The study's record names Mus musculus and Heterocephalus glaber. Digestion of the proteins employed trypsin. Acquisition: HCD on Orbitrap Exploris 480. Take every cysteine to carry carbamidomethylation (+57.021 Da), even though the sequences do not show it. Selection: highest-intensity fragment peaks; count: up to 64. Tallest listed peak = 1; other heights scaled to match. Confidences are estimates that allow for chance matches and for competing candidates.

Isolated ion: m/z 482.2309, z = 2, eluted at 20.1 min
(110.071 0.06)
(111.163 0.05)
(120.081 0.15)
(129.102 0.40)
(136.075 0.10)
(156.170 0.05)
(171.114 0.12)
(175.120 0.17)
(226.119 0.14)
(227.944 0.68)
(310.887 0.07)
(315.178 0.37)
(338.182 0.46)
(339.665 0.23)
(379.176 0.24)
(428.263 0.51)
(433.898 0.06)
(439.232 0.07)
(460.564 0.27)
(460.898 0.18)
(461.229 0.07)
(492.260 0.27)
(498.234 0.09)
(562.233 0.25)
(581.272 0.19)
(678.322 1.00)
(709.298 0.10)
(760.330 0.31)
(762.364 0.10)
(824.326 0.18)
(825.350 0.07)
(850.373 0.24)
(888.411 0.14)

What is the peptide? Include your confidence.
LGDPQDYR - 0.99

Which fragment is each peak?
y5 (678.322), y2 (338.182), y7 (850.373), y5++ (339.665), y4 (581.272), y1 (175.120), b2 (171.114), Y immonium (136.075)
Probably co-isolated: M[+15.9949]REEFDKIGM[+15.9949]R (3+), giving y3 (379.176), y4 (492.260), b4 (562.233), b5 (709.298), b6 (824.326)